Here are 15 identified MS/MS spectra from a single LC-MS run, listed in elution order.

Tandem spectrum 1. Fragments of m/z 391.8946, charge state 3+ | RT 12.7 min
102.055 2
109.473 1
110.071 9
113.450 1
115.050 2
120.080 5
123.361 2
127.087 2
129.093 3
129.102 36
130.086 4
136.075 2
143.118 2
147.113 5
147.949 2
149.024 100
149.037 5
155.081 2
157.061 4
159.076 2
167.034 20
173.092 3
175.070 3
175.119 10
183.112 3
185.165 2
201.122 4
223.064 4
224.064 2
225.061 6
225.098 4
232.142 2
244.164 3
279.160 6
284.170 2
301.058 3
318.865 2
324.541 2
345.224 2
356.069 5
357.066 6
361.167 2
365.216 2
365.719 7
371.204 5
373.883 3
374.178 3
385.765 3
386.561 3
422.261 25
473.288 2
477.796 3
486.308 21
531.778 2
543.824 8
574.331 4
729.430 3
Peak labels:
mz,ion
175.119,y1 +R
232.142,y2 +G
345.224,y3 +L
473.288,y4 +Q
574.331,y5 +T
365.719,y6++ +R
422.261,y7++ +I
486.308,y8++ +K
324.541,y8+++
543.824,y9++ +D
477.796,y8-NH3++
175.070,a2
Likeliest peptide: SDKIRTQLGR (99%)
Explained intensity: 24%
Protein match: Small ribosomal subunit protein uS17 (rpsQ, Q9KNZ3)
Organism: Vibrio cholerae

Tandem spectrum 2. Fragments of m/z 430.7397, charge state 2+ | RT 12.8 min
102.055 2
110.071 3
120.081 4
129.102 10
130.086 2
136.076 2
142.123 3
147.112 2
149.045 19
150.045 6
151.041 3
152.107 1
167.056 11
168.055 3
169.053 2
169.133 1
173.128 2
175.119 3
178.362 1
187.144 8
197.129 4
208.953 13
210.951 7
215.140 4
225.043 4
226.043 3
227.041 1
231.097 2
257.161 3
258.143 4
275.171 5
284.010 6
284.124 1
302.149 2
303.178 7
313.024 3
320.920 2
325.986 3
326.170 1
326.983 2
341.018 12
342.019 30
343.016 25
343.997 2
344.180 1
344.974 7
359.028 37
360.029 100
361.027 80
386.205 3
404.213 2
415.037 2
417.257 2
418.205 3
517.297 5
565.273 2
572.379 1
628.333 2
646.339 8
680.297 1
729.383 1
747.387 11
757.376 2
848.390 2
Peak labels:
mz,ion
147.112,y1 +K
275.171,y2 +Q
404.213,y3 +E
517.297,y4 +L
646.339,y5 +E
747.387,y6 +T
215.140,b2 +LT
344.180,b3 +E
129.102,y1-H2O
130.086,y1-NH3
257.161,y2-H2O
258.143,y2-NH3
386.205,y3-H2O
628.333,y5-H2O
729.383,y6-H2O
197.129,b2-H2O
326.170,b3-H2O
187.144,a2
102.055,imm E
Likeliest peptide: LTELEQK (90%)
Explained intensity: 15%
Protein match: Ubiquinone biosynthesis accessory factor UbiK (ubiK, Q9KVI3)
Organism: Vibrio cholerae
Probable co-eluting peptide: NPTKPADFDQR, 3+, precursor 430.21. Ions: y1 175.119, y2 303.178, y3 418.205, y4 565.273, y5 680.297, y7 848.390

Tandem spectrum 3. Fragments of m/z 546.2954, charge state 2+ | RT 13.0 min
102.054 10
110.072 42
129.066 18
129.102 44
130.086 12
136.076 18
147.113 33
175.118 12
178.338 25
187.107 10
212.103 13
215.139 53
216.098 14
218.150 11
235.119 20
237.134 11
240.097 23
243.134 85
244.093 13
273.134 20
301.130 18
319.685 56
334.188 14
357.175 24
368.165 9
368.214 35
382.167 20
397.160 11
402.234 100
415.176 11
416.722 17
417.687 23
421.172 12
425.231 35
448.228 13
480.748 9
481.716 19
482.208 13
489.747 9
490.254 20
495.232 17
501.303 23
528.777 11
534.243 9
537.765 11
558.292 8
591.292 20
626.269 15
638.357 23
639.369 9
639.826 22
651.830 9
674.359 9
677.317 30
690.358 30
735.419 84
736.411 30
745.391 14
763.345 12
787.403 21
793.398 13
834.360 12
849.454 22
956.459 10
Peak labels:
mz,ion
147.113,y1 +K
218.150,y2 +A
402.234,y4 +PS
501.303,y5 +V
638.357,y6 +H
319.685,y6++
735.419,y7 +P
368.214,y7++
849.454,y8 +N
425.231,y8++
489.747,y9++ +E
243.134,b2 +LE
357.175,b3 +N
591.292,b5 +PH
690.358,b6 +V
787.403,b7 +P
129.102,y1-H2O
130.086,y1-NH3
416.722,y8-NH3++
480.748,y9-H2O++
215.139,a2
212.103,internal NP
216.098,internal EN-CO
235.119,internal PH
237.134,internal HV
244.093,internal EN
334.188,internal PHV
448.228,internal NPHV
102.054,imm E
110.072,imm H
Likeliest peptide: LENPHVPSAK (99%)
Explained intensity: 63%

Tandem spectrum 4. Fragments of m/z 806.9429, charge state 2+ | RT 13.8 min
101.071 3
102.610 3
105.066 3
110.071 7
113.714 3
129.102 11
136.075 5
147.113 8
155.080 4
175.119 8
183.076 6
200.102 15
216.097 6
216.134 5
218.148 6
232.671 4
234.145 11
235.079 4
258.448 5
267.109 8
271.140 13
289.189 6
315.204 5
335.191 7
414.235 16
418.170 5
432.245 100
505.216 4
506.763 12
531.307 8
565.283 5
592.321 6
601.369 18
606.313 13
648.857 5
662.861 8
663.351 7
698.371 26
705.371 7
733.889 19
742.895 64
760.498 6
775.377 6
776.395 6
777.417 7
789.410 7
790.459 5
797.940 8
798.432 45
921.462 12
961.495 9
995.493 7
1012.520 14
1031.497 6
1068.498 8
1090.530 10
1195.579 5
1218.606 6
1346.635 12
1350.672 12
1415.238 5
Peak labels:
mz,ion
147.113,y1 +K
218.148,y2 +A
289.189,y3 +A
601.369,y6 +AQL
1012.520,b8
506.763,b8++
606.313,b10++ +AQ
662.861,b11++ +L
698.371,b12++ +A
733.889,b13++ +A
129.102,y1-H2O
995.493,b8-NH3
797.940,p-H2O++
798.432,p-NH3++
101.071,imm Q
Likeliest peptide: RVLREENDAQLAAK (90%)
Explained intensity: 31%
Protein match: Long-chain-fatty-acid--CoA ligase (VC_1985, Q9KQL3)
Organism: Vibrio cholerae

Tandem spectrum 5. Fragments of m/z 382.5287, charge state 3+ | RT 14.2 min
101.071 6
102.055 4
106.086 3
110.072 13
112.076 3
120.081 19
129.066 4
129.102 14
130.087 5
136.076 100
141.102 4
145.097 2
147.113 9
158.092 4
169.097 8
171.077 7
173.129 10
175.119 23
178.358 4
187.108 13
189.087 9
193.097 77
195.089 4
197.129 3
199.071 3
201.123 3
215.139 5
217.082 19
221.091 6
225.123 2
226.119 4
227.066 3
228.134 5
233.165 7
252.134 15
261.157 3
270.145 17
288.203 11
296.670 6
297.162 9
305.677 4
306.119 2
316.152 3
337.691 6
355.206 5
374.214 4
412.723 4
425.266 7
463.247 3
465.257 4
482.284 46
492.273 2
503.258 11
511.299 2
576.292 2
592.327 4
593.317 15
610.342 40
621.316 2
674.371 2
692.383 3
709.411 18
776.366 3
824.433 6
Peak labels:
mz,ion
175.119,y1 +R
288.203,y2 +L
425.266,y3 +H
482.284,y4 +G
610.342,y5 +Q
305.677,y5++
709.411,y6 +V
355.206,y6++
824.433,y7 +D
412.723,y7++
463.247,y8++ +T
221.091,b2 +GY
158.092,y1-NH3
465.257,y4-NH3
593.317,y5-NH3
297.162,y5-NH3++
692.383,y6-NH3
193.097,a2
189.087,internal TD-CO
195.089,internal GH
199.071,internal TD-H2O
217.082,internal TD
228.134,internal VQ
316.152,internal TDV
101.071,imm Q
110.072,imm H
136.076,imm Y
Likeliest peptide: GYTDVQGHLR (99%)
Explained intensity: 67%
Protein match: Transcriptional regulator, TetR family (VC_1741, Q9KRA1)
Organism: Vibrio cholerae

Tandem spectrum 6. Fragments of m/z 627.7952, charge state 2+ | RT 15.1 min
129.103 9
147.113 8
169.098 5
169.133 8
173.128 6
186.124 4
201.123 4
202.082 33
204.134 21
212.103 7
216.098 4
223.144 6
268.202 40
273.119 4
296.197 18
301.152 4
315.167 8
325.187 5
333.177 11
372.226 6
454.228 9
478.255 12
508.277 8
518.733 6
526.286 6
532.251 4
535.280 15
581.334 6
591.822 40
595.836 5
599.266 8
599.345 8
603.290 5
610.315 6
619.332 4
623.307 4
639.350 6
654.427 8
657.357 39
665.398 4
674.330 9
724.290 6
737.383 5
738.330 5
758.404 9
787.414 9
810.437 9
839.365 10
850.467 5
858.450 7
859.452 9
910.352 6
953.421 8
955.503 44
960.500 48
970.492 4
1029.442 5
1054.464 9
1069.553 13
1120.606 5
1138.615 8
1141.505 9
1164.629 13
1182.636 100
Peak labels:
mz,ion
147.113,y1 +K
623.307,y5
738.330,y6 +D
839.365,y7 +T
953.421,y8 +N
1054.464,y9 +T
1141.505,y10 +S
201.123,b2 +LS
129.103,y1-H2O
518.733,y9-H2O++
173.128,a2
Likeliest peptide: LSTNTDEEFAK (90%)
Explained intensity: 10%
Protein match: Methyl-accepting chemotaxis protein (VC_A0923, Q9KL26)
Organism: Vibrio cholerae
Probable co-eluting peptide: SNVPALAAC[Carbamidomethyl]PQK, 2+, precursor 628.33. Ions: b2 202.082, b3 301.152, y3 372.226, y4 532.251, y5 603.290, y6 674.330, y7 787.414, y8 858.450, y9 955.503

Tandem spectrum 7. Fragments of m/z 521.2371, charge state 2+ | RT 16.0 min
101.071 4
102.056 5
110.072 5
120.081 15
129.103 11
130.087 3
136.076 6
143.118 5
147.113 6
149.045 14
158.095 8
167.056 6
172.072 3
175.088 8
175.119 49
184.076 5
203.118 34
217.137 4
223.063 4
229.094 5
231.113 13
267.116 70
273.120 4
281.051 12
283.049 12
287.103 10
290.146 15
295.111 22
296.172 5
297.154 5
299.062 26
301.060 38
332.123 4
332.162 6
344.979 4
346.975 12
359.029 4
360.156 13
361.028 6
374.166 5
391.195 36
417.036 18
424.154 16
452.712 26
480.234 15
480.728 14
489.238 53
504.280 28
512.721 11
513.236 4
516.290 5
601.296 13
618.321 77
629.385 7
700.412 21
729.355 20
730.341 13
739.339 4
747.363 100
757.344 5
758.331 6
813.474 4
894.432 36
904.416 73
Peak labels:
mz,ion
175.119,y1 +R
290.146,y2 +D
391.195,y3 +T
504.280,y4 +L
618.321,y5 +N
747.363,y6 +E
894.432,y7 +F
295.111,b2 +M[Oxidation]F
424.154,b3 +E
158.095,y1-NH3
273.120,y2-NH3
374.166,y3-NH3
601.296,y5-NH3
729.355,y6-H2O
730.341,y6-NH3
231.113,b2-CH4SO
360.156,b3-CH4SO
267.116,a2
489.238,p-CH4SO++
512.721,p-NH3++
102.056,imm E
120.081,imm F
Likeliest peptide: M[Oxidation]FENLTDR (99%)
Explained intensity: 57%
Protein match: Signal recognition particle protein (ffh, Q9KUG1)
Organism: Vibrio cholerae

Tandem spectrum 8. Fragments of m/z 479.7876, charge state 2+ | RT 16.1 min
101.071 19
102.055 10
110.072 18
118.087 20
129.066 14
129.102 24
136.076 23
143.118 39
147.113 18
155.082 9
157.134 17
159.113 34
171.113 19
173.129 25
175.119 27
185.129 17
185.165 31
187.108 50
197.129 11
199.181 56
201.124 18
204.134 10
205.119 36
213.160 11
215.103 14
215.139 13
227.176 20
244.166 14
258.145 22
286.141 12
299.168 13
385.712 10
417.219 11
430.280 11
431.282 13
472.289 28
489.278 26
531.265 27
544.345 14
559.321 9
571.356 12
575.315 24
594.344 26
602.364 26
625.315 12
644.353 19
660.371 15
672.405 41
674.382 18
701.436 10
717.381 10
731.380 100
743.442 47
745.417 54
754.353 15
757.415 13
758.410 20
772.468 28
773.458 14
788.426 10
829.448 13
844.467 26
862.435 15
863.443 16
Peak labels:
mz,ion
175.119,y1 +R
489.278,y5
602.364,y6 +I
701.436,y7 +V
772.468,y8 +A
187.108,b2 +SV
258.145,b3 +A
159.113,a2
Likeliest peptide: SVAVIGASVR (99%)
Explained intensity: 16%
Protein match: N-acetyltransferase domain-containing protein (VC_A0574, Q9KM15)
Organism: Vibrio cholerae

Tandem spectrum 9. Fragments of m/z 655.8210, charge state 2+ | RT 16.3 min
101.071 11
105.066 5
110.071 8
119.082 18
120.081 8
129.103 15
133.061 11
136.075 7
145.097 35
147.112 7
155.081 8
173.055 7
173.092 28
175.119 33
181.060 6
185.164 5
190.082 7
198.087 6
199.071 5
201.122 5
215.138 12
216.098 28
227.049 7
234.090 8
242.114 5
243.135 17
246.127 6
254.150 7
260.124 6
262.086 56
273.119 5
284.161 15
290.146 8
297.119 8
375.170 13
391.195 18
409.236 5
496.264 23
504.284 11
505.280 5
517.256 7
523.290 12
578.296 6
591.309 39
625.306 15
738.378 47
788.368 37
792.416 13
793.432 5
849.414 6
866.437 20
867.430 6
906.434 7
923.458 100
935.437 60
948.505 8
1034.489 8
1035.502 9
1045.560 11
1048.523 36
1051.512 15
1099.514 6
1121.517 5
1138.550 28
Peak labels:
mz,ion
175.119,y1 +R
290.146,y2 +D
391.195,y3 +T
591.309,y5 +SI
738.378,y6 +F
866.437,y7 +Q
923.458,y8 +G
1051.512,y9 +Q
1138.550,y10 +S
173.092,b2 +TA
260.124,b3 +S
273.119,y2-NH3
849.414,y7-NH3
906.434,y8-NH3
1034.489,y9-NH3
517.256,y9-H2O++
1121.517,y10-NH3
155.081,b2-H2O
242.114,b3-H2O
145.097,a2
198.087,internal SQ-H2O
201.122,internal SI
215.138,internal IT
216.098,internal SQ
101.071,imm Q
120.081,imm F
Likeliest peptide: TASQGQFSITDR (99%)
Explained intensity: 50%
Protein match: Periplasmic protein (VC_A0167, Q9KMZ9)
Organism: Vibrio cholerae

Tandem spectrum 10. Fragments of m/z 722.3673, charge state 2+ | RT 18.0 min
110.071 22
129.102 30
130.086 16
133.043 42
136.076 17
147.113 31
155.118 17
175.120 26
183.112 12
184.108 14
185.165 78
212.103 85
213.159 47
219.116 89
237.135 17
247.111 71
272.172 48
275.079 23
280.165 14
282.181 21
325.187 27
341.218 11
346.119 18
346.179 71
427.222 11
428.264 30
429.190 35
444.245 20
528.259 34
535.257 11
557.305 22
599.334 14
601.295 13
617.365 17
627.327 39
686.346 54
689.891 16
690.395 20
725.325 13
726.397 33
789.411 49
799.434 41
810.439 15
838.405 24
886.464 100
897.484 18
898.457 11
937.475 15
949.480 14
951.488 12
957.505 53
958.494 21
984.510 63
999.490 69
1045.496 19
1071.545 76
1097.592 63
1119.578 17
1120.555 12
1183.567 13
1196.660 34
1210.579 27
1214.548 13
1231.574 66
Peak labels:
mz,ion
175.120,y1 +R
272.172,y2 +P
428.264,y4 +GV
557.305,y5 +E
686.346,y6 +E
799.434,y7 +I
886.464,y8 +S
957.505,y9 +A
1071.545,y10 +N
1231.574,y11 +C[Carbamidomethyl]
213.159,b2 +VL
1214.548,y11-NH3
185.165,a2
346.119,internal C[Carbamidomethyl]NA
133.043,imm C(cam)
Likeliest peptide: VLC[Carbamidomethyl]NASIEEGVPR (99%)
Explained intensity: 34%
Protein match: Ribonuclease PH (rph, Q9KVD6)
Organism: Vibrio cholerae
Probable co-eluting peptide: M[Oxidation]VVLSSHDLNAIK, 2+, precursor 721.89. Ions: y1 147.113, b2 247.111, b3 346.179, y8 897.484, y9 984.510, y10 1097.592, y11 1196.660

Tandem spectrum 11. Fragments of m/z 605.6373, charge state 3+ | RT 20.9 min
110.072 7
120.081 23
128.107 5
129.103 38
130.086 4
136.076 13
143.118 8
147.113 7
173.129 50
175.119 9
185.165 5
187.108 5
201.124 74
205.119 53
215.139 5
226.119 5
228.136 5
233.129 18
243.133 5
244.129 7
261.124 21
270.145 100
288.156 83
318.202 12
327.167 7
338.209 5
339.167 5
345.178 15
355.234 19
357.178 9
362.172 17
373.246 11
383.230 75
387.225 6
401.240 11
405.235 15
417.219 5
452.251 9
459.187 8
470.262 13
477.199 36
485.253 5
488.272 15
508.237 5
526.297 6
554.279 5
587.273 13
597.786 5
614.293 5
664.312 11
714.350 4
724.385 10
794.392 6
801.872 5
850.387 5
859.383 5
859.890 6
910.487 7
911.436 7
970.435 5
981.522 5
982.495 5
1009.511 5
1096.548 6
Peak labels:
mz,ion
175.119,y1 +R
417.219,y4 +GAN
554.279,y5 +H
724.385,y7 +GL
910.487,y9 +SV
981.522,y10 +A
664.312,y13++ +GEC[Carbamidomethyl]
143.118,a2
110.072,imm H
120.081,imm F
Likeliest peptide: GLFAVGEC[Carbamidomethyl]ASVGLHGANR (90%)
Explained intensity: 9%
Protein match: Fumarate reductase flavoprotein subunit (VC_2656, Q9KNS5)
Organism: Vibrio cholerae

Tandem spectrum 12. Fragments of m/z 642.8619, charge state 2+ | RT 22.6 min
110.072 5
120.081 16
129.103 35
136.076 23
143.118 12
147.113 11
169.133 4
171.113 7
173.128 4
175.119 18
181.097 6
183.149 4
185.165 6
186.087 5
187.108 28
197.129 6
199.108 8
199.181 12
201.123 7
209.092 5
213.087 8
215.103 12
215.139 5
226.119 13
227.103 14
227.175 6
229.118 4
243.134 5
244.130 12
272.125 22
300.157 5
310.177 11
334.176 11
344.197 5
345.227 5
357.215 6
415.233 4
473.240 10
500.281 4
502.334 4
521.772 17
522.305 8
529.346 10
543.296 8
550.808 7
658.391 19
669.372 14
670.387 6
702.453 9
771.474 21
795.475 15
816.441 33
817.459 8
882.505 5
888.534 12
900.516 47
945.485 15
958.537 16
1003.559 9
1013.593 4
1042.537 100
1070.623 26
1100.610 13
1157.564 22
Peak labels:
mz,ion
175.119,y1 +R
345.227,y3 +AV
529.346,y5 +AI
658.391,y6 +E
771.474,y7 +I
900.516,y8 +E
1013.593,y9 +I
1070.623,y10 +G
215.103,b2 +DV
272.125,b3 +G
882.505,y8-H2O
187.108,a2
244.130,a3
300.157,internal GIE
Likeliest peptide: DVGIEIEAIAVR (99%)
Explained intensity: 28%
Protein match: Translation initiation inhibitor (VC_2512, Q9KP64)
Organism: Vibrio cholerae
Probable co-eluting peptide: KDPEFFSFLR, 2+, precursor 643.33. Ions: y4 522.305, y5 669.372, y6 816.441, y7 945.485, y8 1042.537, y9 1157.564

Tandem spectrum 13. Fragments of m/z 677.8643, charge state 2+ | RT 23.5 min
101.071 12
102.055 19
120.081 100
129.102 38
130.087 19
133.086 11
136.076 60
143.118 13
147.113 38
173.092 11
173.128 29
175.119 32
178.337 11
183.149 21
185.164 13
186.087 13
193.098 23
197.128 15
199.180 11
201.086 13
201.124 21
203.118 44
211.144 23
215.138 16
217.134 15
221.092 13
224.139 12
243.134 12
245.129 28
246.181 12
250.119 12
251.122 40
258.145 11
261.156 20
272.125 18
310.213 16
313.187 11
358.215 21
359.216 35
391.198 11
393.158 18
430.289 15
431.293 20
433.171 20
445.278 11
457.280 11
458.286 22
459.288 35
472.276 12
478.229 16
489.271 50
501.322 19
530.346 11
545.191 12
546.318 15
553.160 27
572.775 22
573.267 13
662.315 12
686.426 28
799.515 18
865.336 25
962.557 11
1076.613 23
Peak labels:
mz,ion
147.113,y1 +K
261.156,y2 +N
445.278,y4 +AI
686.426,y6 +LQ
799.515,y7 +L
962.557,y8 +Y
1076.613,y9 +N
393.158,b3 +FMN
129.102,y1-H2O
130.087,y1-NH3
251.122,a2
313.187,internal LQA
391.198,internal NYL
101.071,imm Q
120.081,imm F
136.076,imm Y
Likeliest peptide: FMNYLLQAINK (99%)
Explained intensity: 34%
Protein match: HTH-type transcriptional regulator MalT (malT, Q9KNF3)
Organism: Vibrio cholerae

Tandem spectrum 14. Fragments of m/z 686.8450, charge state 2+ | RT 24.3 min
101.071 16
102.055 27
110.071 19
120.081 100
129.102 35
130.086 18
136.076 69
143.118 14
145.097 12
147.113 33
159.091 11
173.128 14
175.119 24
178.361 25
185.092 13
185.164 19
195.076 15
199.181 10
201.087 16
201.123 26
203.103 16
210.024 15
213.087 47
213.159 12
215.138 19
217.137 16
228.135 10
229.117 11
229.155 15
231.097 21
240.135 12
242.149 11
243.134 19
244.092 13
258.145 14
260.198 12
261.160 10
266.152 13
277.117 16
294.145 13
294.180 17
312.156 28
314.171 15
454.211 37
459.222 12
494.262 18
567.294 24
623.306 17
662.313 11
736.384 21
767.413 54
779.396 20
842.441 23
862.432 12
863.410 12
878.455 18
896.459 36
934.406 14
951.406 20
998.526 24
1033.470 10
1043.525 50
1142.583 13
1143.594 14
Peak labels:
mz,ion
147.113,y1 +K
294.180,y2 +F
454.211,y3 +C[Carbamidomethyl]
567.294,y4 +L
767.413,y6 +SL
896.459,y7 +E
1043.525,y8 +F
1142.583,y9 +V
231.097,b2 +ET
129.102,y1-H2O
130.086,y1-NH3
213.087,b2-H2O
312.156,b3-H2O
459.222,b4-H2O
102.055,a1
203.103,a2
173.128,internal TV-CO
201.123,internal TV
277.117,internal FE
120.081,imm F
1143.594,y9 isotope
Likeliest peptide: ETVFESLLC[Carbamidomethyl]FK (99%)
Explained intensity: 47%
Protein match: Delta-aminolevulinic acid dehydratase (VC_0105, Q9KVN6)
Organism: Vibrio cholerae

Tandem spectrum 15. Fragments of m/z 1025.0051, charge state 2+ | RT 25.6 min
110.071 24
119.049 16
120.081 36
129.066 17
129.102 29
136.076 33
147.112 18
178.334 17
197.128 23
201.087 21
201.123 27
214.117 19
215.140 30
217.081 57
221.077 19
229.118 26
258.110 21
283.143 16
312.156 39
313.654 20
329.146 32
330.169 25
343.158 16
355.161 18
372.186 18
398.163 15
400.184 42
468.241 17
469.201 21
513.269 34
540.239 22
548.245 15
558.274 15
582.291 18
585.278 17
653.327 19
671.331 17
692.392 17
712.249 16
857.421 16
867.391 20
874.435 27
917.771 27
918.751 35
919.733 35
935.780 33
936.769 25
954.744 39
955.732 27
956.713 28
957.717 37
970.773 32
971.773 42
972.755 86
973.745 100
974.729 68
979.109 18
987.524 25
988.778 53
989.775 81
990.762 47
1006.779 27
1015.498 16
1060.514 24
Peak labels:
mz,ion
221.077,y2 +DS
129.066,b2 +GA
258.110,b3 +E
329.146,b4 +A
400.184,b5 +A
513.269,b6 +L
671.331,b8 +SA
1060.514,b11 +LEM[Oxidation]
582.291,b7-H2O
653.327,b8-H2O
372.186,a5
Likeliest peptide: GAEAALSALEM[Oxidation]INVLSEIDS (90%)
Explained intensity: 14%
Protein match: 6,7-dimethyl-8-ribityllumazine synthase (ribH, Q9KPU4)
Organism: Vibrio cholerae

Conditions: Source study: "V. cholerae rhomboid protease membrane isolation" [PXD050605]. The sample was sourced from Vibrio cholerae O1 biovar El Tor str. N16961. Proteins were proteolysed with trypsin. The instrument in this experiment was Orbitrap Fusion Lumos.